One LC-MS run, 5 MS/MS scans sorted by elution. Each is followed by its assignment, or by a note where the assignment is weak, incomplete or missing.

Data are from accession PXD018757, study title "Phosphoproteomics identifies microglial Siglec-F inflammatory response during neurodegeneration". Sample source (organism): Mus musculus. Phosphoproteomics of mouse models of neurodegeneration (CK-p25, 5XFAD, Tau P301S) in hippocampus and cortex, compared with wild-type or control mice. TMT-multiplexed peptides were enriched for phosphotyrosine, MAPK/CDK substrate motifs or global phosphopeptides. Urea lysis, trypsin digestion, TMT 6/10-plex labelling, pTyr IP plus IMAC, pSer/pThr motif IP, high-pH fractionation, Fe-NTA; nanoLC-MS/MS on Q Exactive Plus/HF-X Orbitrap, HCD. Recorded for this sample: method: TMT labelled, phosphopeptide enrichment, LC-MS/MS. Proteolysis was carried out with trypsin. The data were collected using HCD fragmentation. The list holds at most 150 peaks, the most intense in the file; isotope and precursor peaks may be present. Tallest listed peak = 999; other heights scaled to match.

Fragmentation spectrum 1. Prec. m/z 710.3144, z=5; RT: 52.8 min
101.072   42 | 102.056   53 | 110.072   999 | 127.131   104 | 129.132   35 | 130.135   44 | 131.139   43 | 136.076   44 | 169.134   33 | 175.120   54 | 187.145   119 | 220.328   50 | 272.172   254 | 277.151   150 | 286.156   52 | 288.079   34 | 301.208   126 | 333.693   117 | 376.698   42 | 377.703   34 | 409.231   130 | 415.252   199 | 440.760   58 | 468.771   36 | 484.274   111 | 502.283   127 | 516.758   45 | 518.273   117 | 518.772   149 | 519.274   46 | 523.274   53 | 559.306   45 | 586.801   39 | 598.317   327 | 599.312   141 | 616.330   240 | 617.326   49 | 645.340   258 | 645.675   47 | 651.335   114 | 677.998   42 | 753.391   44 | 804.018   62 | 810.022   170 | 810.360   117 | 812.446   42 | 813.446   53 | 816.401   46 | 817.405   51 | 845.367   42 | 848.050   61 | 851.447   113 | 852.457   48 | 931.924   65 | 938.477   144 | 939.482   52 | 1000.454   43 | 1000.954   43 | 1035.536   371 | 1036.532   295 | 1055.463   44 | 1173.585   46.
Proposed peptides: {"[TMT6plex]-ANSNLT[Phospho]LTDTEHENTET[Phospho]DHPSSLQNHPR": "doubtful, 25%", "[TMT6plex]-ANSNLT[Phospho]LTDTEHENT[Phospho]ETDHPSSLQNHPR": "doubtful, 20%", "[TMT6plex]-ANSNLT[Phospho]LT[Phospho]DTEHENTETDHPSSLQNHPR": "doubtful, 15%", "[TMT6plex]-ANSNLT[Phospho]LTDT[Phospho]EHENTETDHPSSLQNHPR": "doubtful, 15%"}
The peaks do not settle the modification site.
Annotation (best match): 110.072 is immonium H, 1035.536 is y9, 598.317 is b4-H2O, 1036.532 is y9 isotope, 272.172 is y2, 616.330 is b4, 415.252 is b2, 518.772 is y9²⁺ isotope, 938.477 is y8, 409.231 is y3, 502.283 is b3, 301.208 is b1, 518.273 is y9²⁺, 651.335 is y5, 851.447 is y7, 484.274 is b3-H2O, 127.131 is reporter, 175.120 is y1, 102.056 is immonium E, 523.274 is y4, 939.482 is y8 isotope, 852.457 is y7 isotope, 519.274 is y9²⁺ 2nd isotope, 130.135 is reporter, 1055.463 is y18-H3PO4²⁺, 131.139 is reporter, 101.072 is immonium Q, 812.446 is b6-H3PO4, 586.801 is y10²⁺, 129.132 is reporter

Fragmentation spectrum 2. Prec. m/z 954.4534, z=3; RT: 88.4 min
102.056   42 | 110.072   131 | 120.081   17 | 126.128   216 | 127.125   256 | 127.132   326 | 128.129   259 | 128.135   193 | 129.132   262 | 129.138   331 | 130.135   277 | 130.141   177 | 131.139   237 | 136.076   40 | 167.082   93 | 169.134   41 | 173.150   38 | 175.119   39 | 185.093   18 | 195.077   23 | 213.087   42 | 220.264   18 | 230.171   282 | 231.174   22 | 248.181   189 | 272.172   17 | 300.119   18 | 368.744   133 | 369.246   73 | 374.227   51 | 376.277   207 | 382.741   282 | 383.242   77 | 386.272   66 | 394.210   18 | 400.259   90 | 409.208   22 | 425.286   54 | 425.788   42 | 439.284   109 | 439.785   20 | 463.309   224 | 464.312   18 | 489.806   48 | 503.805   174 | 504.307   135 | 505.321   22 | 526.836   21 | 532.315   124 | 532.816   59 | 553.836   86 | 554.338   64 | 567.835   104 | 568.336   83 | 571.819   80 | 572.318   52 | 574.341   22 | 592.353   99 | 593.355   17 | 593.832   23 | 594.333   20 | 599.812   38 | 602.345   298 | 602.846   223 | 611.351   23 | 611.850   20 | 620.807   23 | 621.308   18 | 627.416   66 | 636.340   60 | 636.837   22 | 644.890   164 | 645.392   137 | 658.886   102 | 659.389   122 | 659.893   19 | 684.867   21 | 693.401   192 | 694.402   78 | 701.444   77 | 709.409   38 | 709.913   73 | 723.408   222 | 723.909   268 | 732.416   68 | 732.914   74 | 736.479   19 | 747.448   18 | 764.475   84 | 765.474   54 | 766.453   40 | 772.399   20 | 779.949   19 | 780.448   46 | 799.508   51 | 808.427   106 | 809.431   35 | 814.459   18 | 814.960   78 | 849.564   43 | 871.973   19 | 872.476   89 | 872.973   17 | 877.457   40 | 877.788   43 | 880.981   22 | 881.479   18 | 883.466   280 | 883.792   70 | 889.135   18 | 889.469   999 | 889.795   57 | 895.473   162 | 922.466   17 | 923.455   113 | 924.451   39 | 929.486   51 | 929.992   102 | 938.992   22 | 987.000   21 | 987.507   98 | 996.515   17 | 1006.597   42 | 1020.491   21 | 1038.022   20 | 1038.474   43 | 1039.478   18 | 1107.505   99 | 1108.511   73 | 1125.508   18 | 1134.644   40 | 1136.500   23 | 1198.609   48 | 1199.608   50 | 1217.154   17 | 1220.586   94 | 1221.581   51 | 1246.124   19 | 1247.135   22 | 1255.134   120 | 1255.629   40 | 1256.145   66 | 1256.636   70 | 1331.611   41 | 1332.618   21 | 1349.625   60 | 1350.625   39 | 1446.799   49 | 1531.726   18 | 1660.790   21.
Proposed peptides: {"[TMT6plex]-RQLHIEGAS[Phospho]LELS[Phospho]DDDTESK[TMT6plex]": "confident, 99%"}
Modifications: a TMT 6/10/11-plex tag on the N-terminus, phosphorylation on S9, phosphorylation on S13 and a TMT 6/10/11-plex tag on K20
Annotation: 129.138 is reporter, 127.132 is reporter, 602.345 is b9-H3PO4²⁺, 230.171 is whole tag, 382.741 is b4²⁺, 130.135 is reporter, 723.909 is b11-H3PO4²⁺ isotope, 129.132 is reporter, 128.129 is reporter, 127.125 is reporter, 131.139 is reporter, 463.309 is y2, 602.846 is b9-H3PO4²⁺ isotope, 723.408 is b11-H3PO4²⁺, 126.128 is reporter, 376.277 is y1, 128.135 is reporter, 693.401 is y4, 130.141 is reporter, 503.805 is b6²⁺, 504.307 is b6²⁺ isotope, 110.072 is immonium H, 532.315 is b7²⁺, 659.389 is b10-H3PO4²⁺ isotope, 923.455 is y6, 439.284 is b5²⁺, 808.427 is y5, 567.835 is b8²⁺, 658.886 is b10-H3PO4²⁺, 592.353 is y3, 1107.505 is y8-H3PO4, 1220.586 is y9-H3PO4, 764.475 is b4, 568.336 is b8²⁺ isotope, 694.402 is y4 isotope, 383.242 is b4²⁺ isotope, 1108.511 is y8-H3PO4 isotope, 627.416 is b3, 386.272 is b1, 1349.625 is y10-H3PO4, 532.816 is b7²⁺ isotope, 765.474 is b4 isotope, 374.227 is b4-NH3²⁺, 1221.581 is y9-H3PO4 isotope, 1038.474 is y7, 1006.597 is b6, 102.056 is immonium E, 1350.625 is y10-H3PO4 isotope, 924.451 is y6 isotope, 809.431 is y5 isotope, 574.341 is y3-H2O, 231.174 is whole tag isotope, 439.785 is b5²⁺ isotope, 772.399 is b11²⁺, 736.479 is a4, 659.893 is b10-H3PO4²⁺ 2nd isotope, 779.949 is b12-H3PO4²⁺, 1039.478 is y7 isotope, 464.312 is y2 isotope, 747.448 is b4-NH3, 593.355 is y3 isotope

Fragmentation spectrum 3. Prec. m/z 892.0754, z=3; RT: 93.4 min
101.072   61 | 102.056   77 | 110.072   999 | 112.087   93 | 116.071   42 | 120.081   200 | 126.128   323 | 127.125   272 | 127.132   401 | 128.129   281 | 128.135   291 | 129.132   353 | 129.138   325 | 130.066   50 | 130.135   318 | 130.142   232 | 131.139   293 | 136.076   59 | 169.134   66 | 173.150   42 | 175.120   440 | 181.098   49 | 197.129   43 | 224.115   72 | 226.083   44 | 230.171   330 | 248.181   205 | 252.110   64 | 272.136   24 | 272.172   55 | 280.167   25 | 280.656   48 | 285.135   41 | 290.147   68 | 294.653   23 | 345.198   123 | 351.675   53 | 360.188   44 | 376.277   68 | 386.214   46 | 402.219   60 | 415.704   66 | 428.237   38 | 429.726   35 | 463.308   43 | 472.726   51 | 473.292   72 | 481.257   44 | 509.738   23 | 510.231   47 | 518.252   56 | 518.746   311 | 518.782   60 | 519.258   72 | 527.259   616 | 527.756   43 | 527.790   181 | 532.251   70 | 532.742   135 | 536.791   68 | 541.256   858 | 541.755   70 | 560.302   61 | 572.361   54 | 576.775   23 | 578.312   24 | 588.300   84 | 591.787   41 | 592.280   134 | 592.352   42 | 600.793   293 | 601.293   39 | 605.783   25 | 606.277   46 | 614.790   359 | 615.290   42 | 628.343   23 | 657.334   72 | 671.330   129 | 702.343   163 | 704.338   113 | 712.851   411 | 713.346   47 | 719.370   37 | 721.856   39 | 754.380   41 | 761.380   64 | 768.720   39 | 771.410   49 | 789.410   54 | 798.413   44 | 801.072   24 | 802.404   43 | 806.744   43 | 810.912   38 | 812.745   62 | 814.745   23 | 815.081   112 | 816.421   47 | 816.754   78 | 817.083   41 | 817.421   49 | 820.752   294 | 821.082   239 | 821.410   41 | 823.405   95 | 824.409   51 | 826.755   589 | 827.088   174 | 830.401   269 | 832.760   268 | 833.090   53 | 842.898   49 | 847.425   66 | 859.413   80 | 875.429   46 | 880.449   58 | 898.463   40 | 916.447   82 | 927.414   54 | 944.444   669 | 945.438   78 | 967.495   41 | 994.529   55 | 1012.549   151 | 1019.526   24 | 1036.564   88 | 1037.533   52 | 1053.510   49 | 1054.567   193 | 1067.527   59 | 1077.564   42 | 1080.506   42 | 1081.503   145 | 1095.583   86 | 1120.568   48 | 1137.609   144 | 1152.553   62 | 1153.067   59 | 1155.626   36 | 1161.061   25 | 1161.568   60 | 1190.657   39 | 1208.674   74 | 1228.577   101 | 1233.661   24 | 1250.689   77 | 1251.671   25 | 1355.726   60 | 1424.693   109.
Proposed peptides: {"[TMT6plex]-DGWNQNHFIT[Phospho]PVST[Phospho]LERDR": "leaning, 65%", "[TMT6plex]-DGWNQNHFIT[Phospho]PVS[Phospho]TLERDR": "doubtful, 30%"}
The peaks do not settle the modification site.
Annotation (best match): 110.072 is immonium H, 541.256 is b7²⁺, 944.444 is b6, 175.120 is y1, 712.851 is b10-H3PO4²⁺, 127.132 is reporter, 614.790 is b8²⁺, 129.132 is reporter, 230.171 is whole tag, 129.138 is reporter, 126.128 is reporter, 130.135 is reporter, 131.139 is reporter, 128.135 is reporter, 128.129 is reporter, 127.125 is reporter, 830.401 is b5, 130.142 is reporter, 120.081 is immonium F, 1054.567 is y9-H3PO4, 527.790 is y9-H3PO4²⁺, 702.343 is b4, 1081.503 is b7, 532.742 is b7-NH3²⁺, 671.330 is b9²⁺, 345.198 is b1, 1424.693 is b10-H3PO4, 1228.577 is b8, 112.087 is immonium R-NH3, 588.300 is b3, 916.447 is a6, 859.413 is precursor-H3PO4³⁺, 102.056 is immonium E, 224.115 is internal NH-CO, 532.251 is b7-H2O²⁺, 541.755 is b7²⁺ isotope, 290.147 is y2, 169.134 is internal PV-CO, 761.380 is b11-H3PO4²⁺, 252.110 is internal NH, 1152.553 is y9, 560.302 is a3, 101.072 is immonium Q, 402.219 is b2, 927.414 is b6-NH3, 1053.510 is a7, 771.410 is y6-H3PO4, 713.346 is b10-H3PO4²⁺ isotope, 606.277 is b8-NH3²⁺, 386.214 is y6-H3PO4²⁺, 197.129 is internal PV, 802.404 is a5, 615.290 is b8²⁺ isotope, 285.135 is internal HF, 428.237 is y3-H2O, 810.912 is b12-H3PO4²⁺, 429.726 is y7-H3PO4²⁺, 605.783 is b8-H2O²⁺, 272.136 is y2-H2O, 576.775 is y9²⁺

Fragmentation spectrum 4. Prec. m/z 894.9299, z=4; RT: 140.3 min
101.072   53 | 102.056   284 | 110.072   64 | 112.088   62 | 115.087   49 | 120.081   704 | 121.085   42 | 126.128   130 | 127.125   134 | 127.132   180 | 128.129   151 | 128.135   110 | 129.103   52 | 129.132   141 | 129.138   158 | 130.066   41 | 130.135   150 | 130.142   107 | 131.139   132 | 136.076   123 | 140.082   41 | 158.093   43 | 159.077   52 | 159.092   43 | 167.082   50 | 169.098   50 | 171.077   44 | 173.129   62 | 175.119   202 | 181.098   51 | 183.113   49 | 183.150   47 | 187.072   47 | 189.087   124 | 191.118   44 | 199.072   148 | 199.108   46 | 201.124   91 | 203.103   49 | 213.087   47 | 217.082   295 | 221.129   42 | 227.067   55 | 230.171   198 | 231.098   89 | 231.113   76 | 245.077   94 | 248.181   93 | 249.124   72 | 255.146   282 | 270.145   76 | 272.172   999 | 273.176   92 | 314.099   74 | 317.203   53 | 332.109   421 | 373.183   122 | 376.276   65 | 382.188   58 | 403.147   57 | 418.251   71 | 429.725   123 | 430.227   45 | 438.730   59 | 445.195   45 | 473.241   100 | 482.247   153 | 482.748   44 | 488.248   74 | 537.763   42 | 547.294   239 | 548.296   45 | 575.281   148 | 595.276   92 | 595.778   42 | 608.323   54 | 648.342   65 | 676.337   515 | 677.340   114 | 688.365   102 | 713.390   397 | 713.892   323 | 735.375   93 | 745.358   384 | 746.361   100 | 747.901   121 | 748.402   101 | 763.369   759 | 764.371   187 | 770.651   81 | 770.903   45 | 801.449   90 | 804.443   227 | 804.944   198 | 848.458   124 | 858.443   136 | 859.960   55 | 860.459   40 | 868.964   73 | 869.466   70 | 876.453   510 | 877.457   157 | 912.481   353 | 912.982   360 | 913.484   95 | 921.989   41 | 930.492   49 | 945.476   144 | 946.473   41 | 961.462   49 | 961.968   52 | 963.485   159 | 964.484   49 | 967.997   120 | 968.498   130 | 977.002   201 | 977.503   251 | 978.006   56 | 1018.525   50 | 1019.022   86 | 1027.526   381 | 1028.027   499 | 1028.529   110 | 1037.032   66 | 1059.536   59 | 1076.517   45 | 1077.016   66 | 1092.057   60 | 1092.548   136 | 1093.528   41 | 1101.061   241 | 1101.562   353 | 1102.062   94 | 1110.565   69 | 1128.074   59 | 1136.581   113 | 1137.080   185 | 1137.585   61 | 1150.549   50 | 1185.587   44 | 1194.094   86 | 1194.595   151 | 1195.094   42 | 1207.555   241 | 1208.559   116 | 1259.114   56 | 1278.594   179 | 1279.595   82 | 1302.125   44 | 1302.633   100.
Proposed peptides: {"[TMT6plex]-STEESLSEDAFTESELS[Phospho]PIREELLSSEPR": "confident, 99%"}
Modifications: a TMT 6/10/11-plex tag on the N-terminus and phosphorylation on S17
Annotation: 272.172 is y2, 763.369 is b5, 120.081 is immonium F, 676.337 is b4, 876.453 is b6, 1028.027 is y18-H3PO4²⁺ isotope, 332.109 is internal SED, 713.390 is y12²⁺, 745.358 is b5-H2O, 1027.526 is y18-H3PO4²⁺, 912.481 is y8-H2O, 1101.562 is y19-H3PO4²⁺ isotope, 713.892 is y12²⁺ isotope, 217.082 is internal ES, 102.056 is immonium E, 255.146 is y2-NH3, 977.503 is y17-H3PO4²⁺ isotope, 1207.555 is b9, 1101.061 is y19-H3PO4²⁺, 547.294 is b3, 804.443 is y14-H3PO4²⁺, 175.119 is y1, 977.002 is y17-H3PO4²⁺, 230.171 is whole tag, 804.944 is y14-H3PO4²⁺ isotope, 764.371 is b5 isotope, 1137.080 is y20-H3PO4²⁺ isotope, 127.132 is reporter, 1278.594 is b10, 963.485 is b7, 129.138 is reporter, 877.457 is b6 isotope, 128.129 is reporter, 1194.595 is y21-H3PO4²⁺ isotope, 130.135 is reporter, 199.072 is internal ES-H2O, 575.281 is y5, 945.476 is b7-H2O, 129.132 is reporter, 858.443 is b6-H2O, 127.125 is reporter, 131.139 is reporter, 126.128 is reporter, 848.458 is a6, 189.087 is internal ES-CO, 747.901 is y13-H3PO4²⁺, 1208.559 is b9 isotope, 677.340 is b4 isotope, 1136.581 is y20-H3PO4²⁺, 1028.529 is y18-H3PO4²⁺ 2nd isotope, 128.135 is reporter, 130.142 is reporter, 688.365 is y6, 748.402 is y13-H3PO4²⁺ isotope, 746.361 is b5-H2O isotope, 1302.633 is y23-H3PO4²⁺ isotope, 913.484 is y8-H2O isotope, 1102.062 is y19-H3PO4²⁺ 2nd isotope, 245.077 is internal ED, 735.375 is a5, 273.176 is y2 isotope, 201.124 is internal SL, 801.449 is y7, 231.098 is internal TE, 1194.094 is y21-H3PO4²⁺, 1279.595 is b10 isotope, 231.113 is internal FT-H2O, 314.099 is internal SED-H2O, 488.248 is y4, 868.964 is y15-H3PO4²⁺, 249.124 is internal FT, 418.251 is b2, 869.466 is y15-H3PO4²⁺ isotope, 1077.016 is y18²⁺ isotope, 648.342 is a4, 173.129 is internal SL-CO, 112.088 is immonium R-NH3, 1137.585 is y20-H3PO4²⁺ 2nd isotope, 1059.536 is y9, 403.147 is internal SEDA, 978.006 is y17-H3PO4²⁺ 2nd isotope, 227.067 is internal ED-H2O, 608.323 is y10²⁺, 317.203 is b1, 159.077 is internal DA-CO, 961.968 is y16²⁺ isotope, 183.113 is internal SL-H2O, 203.103 is internal TE-CO, 930.492 is y8, 961.462 is y16²⁺, 964.484 is b7 isotope, 213.087 is internal TE-H2O, 187.072 is internal DA, 1076.517 is y18²⁺, 548.296 is b3 isotope, 445.195 is internal LSED, 1302.125 is y23-H3PO4²⁺, 158.093 is y1-NH3, 221.129 is internal FT-CO, 1195.094 is y21-H3PO4²⁺ 2nd isotope, 121.085 is immonium F isotope, 946.473 is b7-H2O isotope

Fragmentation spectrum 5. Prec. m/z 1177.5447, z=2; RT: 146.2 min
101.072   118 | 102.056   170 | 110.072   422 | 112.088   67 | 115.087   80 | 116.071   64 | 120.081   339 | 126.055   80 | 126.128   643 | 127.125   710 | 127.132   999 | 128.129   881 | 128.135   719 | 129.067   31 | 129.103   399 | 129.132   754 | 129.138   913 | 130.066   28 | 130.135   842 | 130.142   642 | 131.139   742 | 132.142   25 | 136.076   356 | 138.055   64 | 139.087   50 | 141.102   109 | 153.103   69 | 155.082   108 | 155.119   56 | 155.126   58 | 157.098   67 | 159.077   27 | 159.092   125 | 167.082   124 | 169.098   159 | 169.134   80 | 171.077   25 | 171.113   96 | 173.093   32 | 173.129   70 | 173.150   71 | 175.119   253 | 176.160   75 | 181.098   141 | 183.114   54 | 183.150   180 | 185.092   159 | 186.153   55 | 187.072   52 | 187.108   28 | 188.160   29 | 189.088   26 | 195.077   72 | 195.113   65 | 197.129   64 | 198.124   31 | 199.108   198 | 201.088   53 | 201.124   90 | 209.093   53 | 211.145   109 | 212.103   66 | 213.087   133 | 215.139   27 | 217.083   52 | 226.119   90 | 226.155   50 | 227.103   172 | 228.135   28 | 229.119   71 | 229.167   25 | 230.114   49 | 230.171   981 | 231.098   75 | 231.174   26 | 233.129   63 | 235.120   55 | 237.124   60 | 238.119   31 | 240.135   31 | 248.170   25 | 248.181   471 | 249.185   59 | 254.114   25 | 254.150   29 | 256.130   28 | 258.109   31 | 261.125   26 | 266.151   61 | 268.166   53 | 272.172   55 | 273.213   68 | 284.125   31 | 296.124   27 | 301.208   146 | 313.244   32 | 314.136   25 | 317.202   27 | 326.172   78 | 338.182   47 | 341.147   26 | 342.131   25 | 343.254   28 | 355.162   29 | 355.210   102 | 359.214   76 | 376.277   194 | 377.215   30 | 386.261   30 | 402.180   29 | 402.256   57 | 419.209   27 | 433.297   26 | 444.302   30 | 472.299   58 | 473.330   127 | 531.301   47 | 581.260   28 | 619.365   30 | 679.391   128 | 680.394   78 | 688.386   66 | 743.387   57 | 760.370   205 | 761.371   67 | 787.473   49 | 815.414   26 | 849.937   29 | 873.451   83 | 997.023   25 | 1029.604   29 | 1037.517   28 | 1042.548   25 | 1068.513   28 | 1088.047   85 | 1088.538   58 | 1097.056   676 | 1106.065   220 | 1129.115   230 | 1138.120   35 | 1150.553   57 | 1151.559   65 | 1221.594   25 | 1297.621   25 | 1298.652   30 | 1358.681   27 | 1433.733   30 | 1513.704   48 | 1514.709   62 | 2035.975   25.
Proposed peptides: {"[TMT6plex]-ATENDIYNFFS[Phospho]PLNPM[Oxidation]R": "fairly confident, 90%", "[TMT6plex]-ATENDIY[Phospho]NFFSPLNPM[Oxidation]R": "doubtful, 10%"}
The peaks do not settle the modification site.
Modifications: a TMT 6/10/11-plex tag on the N-terminus, phosphorylation on S11 and oxidation on M16
Annotation (best match): 127.132 is reporter, 230.171 is whole tag, 129.138 is reporter, 128.129 is reporter, 130.135 is reporter, 129.132 is reporter, 131.139 is reporter, 128.135 is reporter, 127.125 is reporter, 126.128 is reporter, 130.142 is reporter, 136.076 is immonium Y, 120.081 is immonium F, 175.119 is y1, 760.370 is b5, 102.056 is immonium E, 301.208 is b1, 679.391 is y6-CH4SO, 355.210 is y3-CH4SO, 873.451 is b6, 680.394 is y6-CH4SO isotope, 273.213 is a1, 112.088 is immonium R-NH3, 761.371 is b5 isotope, 1151.559 is b8 isotope, 402.256 is b2, 743.387 is y6, 1150.553 is b8, 531.301 is b3, 402.180 is y3-NH3, 419.209 is y3, 231.174 is whole tag isotope, 1297.621 is b9, 132.142 is reporter isotope